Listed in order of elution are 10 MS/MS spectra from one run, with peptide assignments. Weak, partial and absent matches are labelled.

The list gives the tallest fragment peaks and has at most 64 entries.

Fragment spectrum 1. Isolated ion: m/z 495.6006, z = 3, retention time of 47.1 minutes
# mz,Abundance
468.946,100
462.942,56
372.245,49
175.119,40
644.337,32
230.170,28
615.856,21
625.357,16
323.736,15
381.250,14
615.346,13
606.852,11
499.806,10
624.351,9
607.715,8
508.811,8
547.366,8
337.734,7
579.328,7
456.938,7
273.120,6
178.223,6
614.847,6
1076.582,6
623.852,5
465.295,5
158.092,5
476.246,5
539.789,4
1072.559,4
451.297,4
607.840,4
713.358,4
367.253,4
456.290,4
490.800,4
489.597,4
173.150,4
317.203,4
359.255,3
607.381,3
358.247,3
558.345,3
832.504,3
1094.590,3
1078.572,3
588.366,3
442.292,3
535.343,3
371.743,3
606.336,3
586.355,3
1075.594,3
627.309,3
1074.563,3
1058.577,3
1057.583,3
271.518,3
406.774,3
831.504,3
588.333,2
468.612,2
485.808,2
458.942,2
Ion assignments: 175.12 = y1 | 476.25 = y4 | 644.34 = y6 | 317.20 = b1 | 337.73 = b2(2+) | 158.09 = y1-NH3 | 273.12 = y2-NH3 | 627.31 = y6-NH3 | 713.36 = y7-H3PO4 | 372.25 = b3-H3PO4(2+) | 456.29 = b5-H3PO4(2+) | 1078.57 = b6-H2O | 499.81 = b6-H3PO4(2+) | 539.79 = b6-H2O(2+) | 606.85 = b8-H3PO4(2+) | 462.94 = p-H3PO4(3+) | 489.60 = p-H2O(3+) | 230.17 = cleaved tag
Best candidate: (+229.16)-SK(+229.16)S(+79.97)PASVDR
Confidence in the match: 99%
Protein: Serine/arginine-rich splicing factor 5 (Srsf5, O35326); Taxon: Mus musculus; Neutral mass: 1483.780 Da

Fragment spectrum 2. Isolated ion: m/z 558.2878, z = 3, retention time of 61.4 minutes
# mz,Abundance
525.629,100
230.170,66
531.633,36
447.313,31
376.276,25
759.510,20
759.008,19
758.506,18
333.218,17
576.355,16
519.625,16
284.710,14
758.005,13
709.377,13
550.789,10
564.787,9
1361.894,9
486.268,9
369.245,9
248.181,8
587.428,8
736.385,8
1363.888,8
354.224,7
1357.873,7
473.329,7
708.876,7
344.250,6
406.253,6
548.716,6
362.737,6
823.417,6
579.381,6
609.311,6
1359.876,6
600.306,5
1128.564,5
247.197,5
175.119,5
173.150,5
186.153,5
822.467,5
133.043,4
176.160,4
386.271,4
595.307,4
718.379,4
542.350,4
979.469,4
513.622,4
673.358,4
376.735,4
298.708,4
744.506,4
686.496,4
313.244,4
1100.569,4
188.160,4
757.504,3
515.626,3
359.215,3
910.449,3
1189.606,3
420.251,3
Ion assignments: 376.28 = y1 | 447.31 = y2 | 576.36 = y3 | 736.39 = y4 | 823.42 = y5 | 910.45 = y6 | 386.27 = b1 | 298.71 = b3(2+) | 718.38 = y4-H2O | 979.47 = y7-H3PO4 | 1189.61 = y9-H3PO4 | 595.31 = y9-H3PO4(2+) | 579.38 = b3-NH3 | 333.22 = b4-H3PO4(2+) | 376.74 = b5-H3PO4(2+) | 420.25 = b6-H3PO4(2+) | 1128.56 = b8-H3PO4 | 564.79 = b8-H3PO4(2+) | 600.31 = b9-H3PO4(2+) | 525.63 = p-H3PO4(3+) | 133.04 = imm(C(cam)) | 230.17 = cleaved tag
Best candidate: (+229.16)-RPLS(+79.97)SSC(+57.02)EAK(+229.16)
Confidence in the match: 98%
Protein: Phosphatase and actin regulator 4 (Phactr4, Q501J7); Taxon: Mus musculus; Neutral mass: 1671.842 Da

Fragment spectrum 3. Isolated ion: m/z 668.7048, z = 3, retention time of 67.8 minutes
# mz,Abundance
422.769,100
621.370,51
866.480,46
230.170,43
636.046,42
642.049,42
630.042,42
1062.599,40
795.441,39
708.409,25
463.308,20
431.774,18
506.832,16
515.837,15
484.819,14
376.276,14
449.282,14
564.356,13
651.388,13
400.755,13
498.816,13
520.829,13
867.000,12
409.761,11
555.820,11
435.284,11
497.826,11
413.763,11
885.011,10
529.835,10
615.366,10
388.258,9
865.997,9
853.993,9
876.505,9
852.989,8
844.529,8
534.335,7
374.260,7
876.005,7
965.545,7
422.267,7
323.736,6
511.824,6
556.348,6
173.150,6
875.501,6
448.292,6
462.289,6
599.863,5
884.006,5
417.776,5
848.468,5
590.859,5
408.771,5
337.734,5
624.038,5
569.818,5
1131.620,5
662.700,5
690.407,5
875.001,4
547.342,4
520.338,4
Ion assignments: 376.28 = y1 | 463.31 = y2 | 564.36 = y3 | 651.39 = y4 | 708.41 = y5 | 795.44 = y6 | 866.48 = y7 | 965.55 = y8 | 1062.60 = y9 | 337.73 = b2(2+) | 388.26 = b3(2+) | 569.82 = b6(2+) | 848.47 = y7-H2O | 1131.62 = y10-H3PO4 | 844.53 = b4-H3PO4 | 422.77 = b4-H3PO4(2+) | 520.83 = b6-H3PO4(2+) | 556.35 = b7-H3PO4(2+) | 599.86 = b8-H3PO4(2+) | 636.05 = p-H3PO4(3+) | 662.70 = p-H2O(3+) | 230.17 = cleaved tag
Best candidate: (+229.16)-SK(+229.16)TS(+79.97)PVASGSTSK(+229.16)
Confidence in the match: 98%
Protein: Centrosomal protein of 170 kDa (Cep170, Q6A065); Taxon: Mus musculus; Neutral mass: 2003.093 Da

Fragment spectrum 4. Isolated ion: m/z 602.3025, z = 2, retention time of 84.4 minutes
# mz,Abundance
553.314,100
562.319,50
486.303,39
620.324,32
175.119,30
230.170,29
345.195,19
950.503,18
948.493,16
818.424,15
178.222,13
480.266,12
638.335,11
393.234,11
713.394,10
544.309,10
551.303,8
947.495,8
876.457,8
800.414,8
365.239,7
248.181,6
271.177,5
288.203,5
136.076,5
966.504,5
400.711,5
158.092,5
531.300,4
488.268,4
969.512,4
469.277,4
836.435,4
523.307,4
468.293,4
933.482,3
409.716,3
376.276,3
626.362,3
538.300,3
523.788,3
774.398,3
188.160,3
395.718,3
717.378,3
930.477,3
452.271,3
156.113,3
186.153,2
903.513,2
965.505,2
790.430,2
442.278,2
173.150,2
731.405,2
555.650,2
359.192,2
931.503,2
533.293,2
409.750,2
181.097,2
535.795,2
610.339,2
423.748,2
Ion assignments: 175.12 = y1 | 288.20 = y2 | 486.30 = y4 | 393.23 = b1 | 480.27 = b2 | 551.30 = b3 | 158.09 = y1-NH3 | 271.18 = y2-NH3 | 468.29 = y4-H2O | 469.28 = y4-NH3 | 626.36 = y6-H3PO4 | 713.39 = y7-H3PO4 | 533.29 = b3-H2O | 620.32 = b4-H3PO4 | 717.38 = b5-H3PO4 | 818.42 = b6-H3PO4 | 931.50 = b7-H3PO4 | 365.24 = a1 | 452.27 = a2 | 523.31 = a3 | 553.31 = p-H3PO4(2+) | 136.08 = imm(Y) | 230.17 = cleaved tag
Best candidate: (+229.16)-YSAS(+79.97)PTLR
Confidence in the match: 99%
Protein: Proliferation marker protein Ki-67 (Mki67, E9PVX6); Taxon: Mus musculus; Neutral mass: 1202.590 Da

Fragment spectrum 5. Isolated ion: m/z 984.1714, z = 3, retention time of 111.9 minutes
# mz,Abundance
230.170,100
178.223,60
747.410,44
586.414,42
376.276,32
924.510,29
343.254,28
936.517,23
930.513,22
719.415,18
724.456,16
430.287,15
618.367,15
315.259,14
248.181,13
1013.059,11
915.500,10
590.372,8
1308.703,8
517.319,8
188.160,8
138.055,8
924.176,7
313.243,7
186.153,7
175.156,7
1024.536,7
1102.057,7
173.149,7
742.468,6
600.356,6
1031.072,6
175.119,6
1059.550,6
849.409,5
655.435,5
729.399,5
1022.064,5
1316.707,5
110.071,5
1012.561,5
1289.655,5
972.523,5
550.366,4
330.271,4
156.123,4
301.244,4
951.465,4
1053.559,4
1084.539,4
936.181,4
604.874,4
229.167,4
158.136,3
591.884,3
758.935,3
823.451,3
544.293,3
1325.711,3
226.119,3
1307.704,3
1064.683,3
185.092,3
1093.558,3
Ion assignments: 376.28 = y1 | 586.41 = y3 | 343.25 = b1 | 430.29 = b2 | 517.32 = b3 | 618.37 = b4 | 747.41 = b5 | 915.50 = b7 | 972.52 = b8 | 1059.55 = b9 | 1289.66 = b11 | 655.44 = y4-H3PO4 | 742.47 = y5-H3PO4 | 550.37 = y6-H3PO4(2+) | 1053.56 = y16-H3PO4(2+) | 600.36 = b4-H2O | 729.40 = b5-H2O | 315.26 = a1 | 590.37 = a4 | 719.42 = a5 | 226.12 = PAG internal | 230.17 = cleaved tag
Best candidate: (+229.16)-LSSTEPAGSTESEM(+15.99)TK(+229.16)SS(+79.97)PLK(+229.16)
Confidence in the match: 90%
Alternatives: (+229.16)-LSSTEPAGSTESEM(+15.99)TK(+229.16)S(+79.97)SPLK(+229.16) (5%)
Protein: Anillin (Anln, Q8K298); Taxon: Mus musculus; Neutral mass: 2949.492 Da

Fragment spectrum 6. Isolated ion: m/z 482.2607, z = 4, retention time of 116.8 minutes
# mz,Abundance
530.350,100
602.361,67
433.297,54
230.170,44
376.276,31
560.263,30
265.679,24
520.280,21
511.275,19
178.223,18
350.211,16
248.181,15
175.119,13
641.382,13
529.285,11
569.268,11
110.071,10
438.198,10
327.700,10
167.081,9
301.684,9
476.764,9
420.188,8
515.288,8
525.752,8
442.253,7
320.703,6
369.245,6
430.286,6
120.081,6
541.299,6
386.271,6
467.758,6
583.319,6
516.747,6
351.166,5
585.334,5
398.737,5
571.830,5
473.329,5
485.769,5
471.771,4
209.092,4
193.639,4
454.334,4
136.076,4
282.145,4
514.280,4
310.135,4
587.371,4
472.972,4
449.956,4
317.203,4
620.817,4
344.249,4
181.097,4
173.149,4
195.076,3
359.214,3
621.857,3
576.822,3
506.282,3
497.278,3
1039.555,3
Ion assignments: 376.28 = y1 | 433.30 = y2 | 530.35 = y3 | 265.68 = y3(2+) | 386.27 = b1 | 193.64 = b1(2+) | 641.38 = y4-NH3 | 602.36 = b3-H3PO4 | 301.68 = b3-H3PO4(2+) | 350.21 = b4-H3PO4(2+) | 398.74 = b5-H3PO4(2+) | 442.25 = b6-H3PO4(2+) | 485.77 = b7-H3PO4(2+) | 525.75 = b7-H2O(2+) | 529.29 = b8-H3PO4(2+) | 569.27 = b8-H2O(2+) | 282.15 = PPS internal | 120.08 = imm(F) | 230.17 = cleaved tag
Best candidate: (+229.16)-RFS(+79.97)PPSSSLQPGK(+229.16)
Confidence in the match: 99%
Protein: Runt-related transcription factor 2 (Runx2, Q08775); Taxon: Mus musculus; Neutral mass: 1925.014 Da

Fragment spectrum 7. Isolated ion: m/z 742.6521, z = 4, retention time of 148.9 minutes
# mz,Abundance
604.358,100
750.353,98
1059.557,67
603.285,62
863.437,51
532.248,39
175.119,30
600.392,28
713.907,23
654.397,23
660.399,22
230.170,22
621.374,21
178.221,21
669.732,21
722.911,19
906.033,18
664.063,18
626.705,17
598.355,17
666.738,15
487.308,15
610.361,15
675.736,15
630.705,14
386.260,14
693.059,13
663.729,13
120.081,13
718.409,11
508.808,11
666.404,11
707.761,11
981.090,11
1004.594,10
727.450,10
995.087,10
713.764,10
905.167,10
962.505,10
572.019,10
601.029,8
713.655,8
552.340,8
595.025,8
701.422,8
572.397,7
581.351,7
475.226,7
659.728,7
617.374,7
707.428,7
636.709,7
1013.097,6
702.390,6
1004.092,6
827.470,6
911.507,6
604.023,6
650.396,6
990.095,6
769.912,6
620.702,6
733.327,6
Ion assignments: 175.12 = y1 | 475.23 = y4 | 532.25 = y5 | 603.29 = y6 | 750.35 = y7 | 863.44 = y8 | 962.51 = y9 | 1059.56 = y10 | 386.26 = b2 | 487.31 = b3 | 600.39 = b4 | 508.81 = b7(2+) | 552.34 = b11(3+) | 581.35 = b12(3+) | 702.39 = b15(3+) | 733.33 = y7-NH3 | 727.45 = b9-NH3(2+) | 906.03 = b13-H3PO4(2+) | 1004.09 = b15-H3PO4(2+) | 572.40 = a4 | 120.08 = imm(F) | 230.17 = cleaved tag | 1004.59 = b15-H3PO4(2+)+i
Best candidate: (+229.16)-GVTIPYRPK(+229.16)PSSS(+79.97)PVIFAGGQDR
Confidence in the match: 45%
Alternatives: (+229.16)-GVTIPYRPK(+229.16)PSS(+79.97)SPVIFAGGQDR (30%); (+229.16)-GVTIPYRPK(+229.16)PS(+79.97)SSPVIFAGGQDR (25%)
Protein: Poly(rC)-binding protein 2 (Pcbp2, Q61990); Taxon: Mus musculus; Neutral mass: 2966.579 Da

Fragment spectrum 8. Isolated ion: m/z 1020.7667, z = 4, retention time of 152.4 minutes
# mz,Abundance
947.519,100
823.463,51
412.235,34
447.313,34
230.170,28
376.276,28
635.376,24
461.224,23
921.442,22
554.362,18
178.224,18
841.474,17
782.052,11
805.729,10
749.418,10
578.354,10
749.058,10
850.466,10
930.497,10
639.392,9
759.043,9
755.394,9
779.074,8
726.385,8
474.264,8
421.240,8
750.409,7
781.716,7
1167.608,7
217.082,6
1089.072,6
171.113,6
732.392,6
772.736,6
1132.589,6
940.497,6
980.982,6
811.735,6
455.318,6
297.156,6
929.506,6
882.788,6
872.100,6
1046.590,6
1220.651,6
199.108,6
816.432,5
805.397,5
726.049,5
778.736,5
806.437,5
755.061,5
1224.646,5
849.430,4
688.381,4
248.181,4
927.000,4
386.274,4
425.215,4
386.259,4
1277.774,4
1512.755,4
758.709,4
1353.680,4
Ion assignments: 376.28 = y1 | 447.31 = y2 | 578.35 = y3 | 635.38 = y4 | 749.42 = y5 | 850.47 = y6 | 947.52 = y7 | 474.26 = y7(2+) | 1046.59 = y8 | 1220.65 = y10 | 386.27 = b1 | 921.44 = b6 | 461.22 = b6(2+) | 688.38 = b8(2+) | 758.71 = b17(3+) | 732.39 = y5-NH3 | 929.51 = y7-H2O | 930.50 = y7-NH3 | 816.43 = y14-NH3(2+) | 554.36 = b3-H3PO4 | 823.46 = b6-H3PO4 | 412.24 = b6-H3PO4(2+) | 1277.77 = b8-H3PO4 | 639.39 = b8-H3PO4(2+) | 940.50 = b14-H3PO4(2+) | 1167.61 = b19-H3PO4(2+) | 171.11 = PT-CO internal | 199.11 = PT internal | 217.08 = SE internal | 297.16 = PAQ internal | 455.32 = PK(+229.16) internal | 230.17 = cleaved tag | 759.04 = b17(3+)+i
Best candidate: (+229.16)-RVS(+79.97)GPDPK(+229.16)PGSNC(+57.02)SPAQSALSEVSSVPTNGMAK(+229.16)
Confidence in the match: 99%
Protein: Ubiquitin-like modifier-activating enzyme 1 (Uba1, Q02053); Taxon: Mus musculus; Neutral mass: 4079.038 Da

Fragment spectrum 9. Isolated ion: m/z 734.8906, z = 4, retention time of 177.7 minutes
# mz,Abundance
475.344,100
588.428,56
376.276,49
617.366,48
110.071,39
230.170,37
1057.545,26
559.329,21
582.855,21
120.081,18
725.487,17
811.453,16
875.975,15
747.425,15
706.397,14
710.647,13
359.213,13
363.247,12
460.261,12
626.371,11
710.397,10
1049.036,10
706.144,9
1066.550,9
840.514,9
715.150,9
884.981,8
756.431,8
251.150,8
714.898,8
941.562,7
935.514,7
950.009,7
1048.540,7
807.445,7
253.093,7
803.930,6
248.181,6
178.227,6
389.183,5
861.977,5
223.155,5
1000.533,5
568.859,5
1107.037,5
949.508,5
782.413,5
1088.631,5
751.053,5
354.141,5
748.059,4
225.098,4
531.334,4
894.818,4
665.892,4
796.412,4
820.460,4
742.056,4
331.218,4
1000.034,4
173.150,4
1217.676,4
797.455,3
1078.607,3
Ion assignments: 376.28 = y1 | 475.34 = y2 | 588.43 = y3 | 725.49 = y4 | 363.25 = y4(2+) | 840.51 = y5 | 941.56 = y6 | 1088.63 = y7 | 1217.68 = y8 | 359.21 = b1 | 460.26 = b2 | 559.33 = b3 | 706.40 = b4 | 807.45 = b5 | 582.86 = b6(2+) | 796.41 = b9(2+) | 617.37 = b7-H3PO4(2+) | 665.89 = b8-H3PO4(2+) | 747.43 = b9-H3PO4(2+) | 811.45 = b10-H3PO4(2+) | 875.98 = b11-H3PO4(2+) | 949.51 = b12-H3PO4(2+) | 1000.03 = b13-H3PO4(2+) | 1057.55 = b14-H3PO4(2+) | 331.22 = a1 | 531.33 = a3 | 710.40 = p-H3PO4(4+) | 223.16 = HL-CO internal | 225.10 = DH-CO internal | 251.15 = HL internal | 253.09 = DH internal | 354.14 = TDH internal | 389.18 = PYQ internal | 110.07 = imm(H) | 120.08 = imm(F) | 230.17 = cleaved tag | 710.65 = p-H3PO4(4+)+i | 950.01 = b12-H3PO4(2+)+i | 1000.53 = b13-H3PO4(2+)+i
Best candidate: (+229.16)-ETVFTK(+229.16)S(+79.97)PYQEFTDHLVK(+229.16)
Confidence in the match: 99%
Protein: Small ribosomal subunit protein uS5 (Rps2, P25444); Taxon: Mus musculus; Neutral mass: 2935.533 Da

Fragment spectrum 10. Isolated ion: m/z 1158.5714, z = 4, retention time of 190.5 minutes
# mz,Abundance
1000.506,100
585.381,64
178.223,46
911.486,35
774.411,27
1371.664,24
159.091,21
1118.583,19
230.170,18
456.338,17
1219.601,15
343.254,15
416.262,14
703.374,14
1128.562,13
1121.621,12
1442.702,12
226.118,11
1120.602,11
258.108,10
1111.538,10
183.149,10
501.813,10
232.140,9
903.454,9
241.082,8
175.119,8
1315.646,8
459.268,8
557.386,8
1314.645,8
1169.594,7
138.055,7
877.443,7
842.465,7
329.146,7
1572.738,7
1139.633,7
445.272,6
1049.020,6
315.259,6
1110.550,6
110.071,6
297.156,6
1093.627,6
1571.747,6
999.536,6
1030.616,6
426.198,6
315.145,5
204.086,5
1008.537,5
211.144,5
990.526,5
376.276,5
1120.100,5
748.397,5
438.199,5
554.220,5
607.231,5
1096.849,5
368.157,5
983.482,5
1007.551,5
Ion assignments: 175.12 = y1 | 232.14 = y2 | 416.26 = y4 | 703.37 = y7 | 774.41 = y8 | 903.45 = y9 | 1000.51 = y10 | 1128.56 = y11 | 1314.65 = y12 | 1371.66 = y13 | 1442.70 = y14 | 1571.75 = y15 | 343.25 = b1 | 456.34 = b2 | 585.38 = b3 | 842.47 = b5 | 1219.60 = b8 | 983.48 = y10-NH3 | 1110.55 = y11-H2O | 1111.54 = y11-NH3 | 911.49 = b6-H3PO4 | 1008.54 = b7-H3PO4 | 1121.62 = b8-H3PO4 | 999.54 = b16-H3PO4(2+) | 1120.10 = b18-H3PO4(2+) | 315.26 = a1 | 557.39 = a3 | 183.15 = PI-CO internal | 211.14 = PI internal | 226.12 = QP internal | 258.11 = QE internal | 297.16 = PQA internal | 315.15 = WQ internal | 329.15 = QAE internal | 426.20 = PQAE internal | 110.07 = imm(H) | 159.09 = imm(W) | 230.17 = cleaved tag | 1120.60 = b18-H3PO4(2+)+i | 1315.65 = y12+i | 1572.74 = y15+i
Best candidate: (+229.16)-LLEPC(+57.02)S(+79.97)PIPILTDAHELQPQAEGIQEAGWQPEAGTEALGR
Confidence in the match: 99%
Protein: Nestin (Nes, Q6P5H2); Taxon: Mus musculus; Neutral mass: 4630.256 Da

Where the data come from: Species: Mus musculus. Phosphoproteomic comparison of IRE1 knockout mouse embryonic fibroblasts with knockout cells re-expressing HA-tagged IRE1, grown in 25 mM glucose medium. Biological replicates of both genotypes were TMT-labelled, pooled and analysed in a single multiplexed run after phosphopeptide enrichment. Sample conditions: strain: mouse embryonic fibroblasts; material: cells; medium: 25 mM glucose medium; extract: Fe-NTA phosphopeptide enrichment; mixed genotypes: IRE1 knockout and IRE1 knockout with IRE1-HA re-expression. Digest: trypsin. For these measurements the instrument was Orbitrap Fusion Lumos and fragmentation was done by HCD.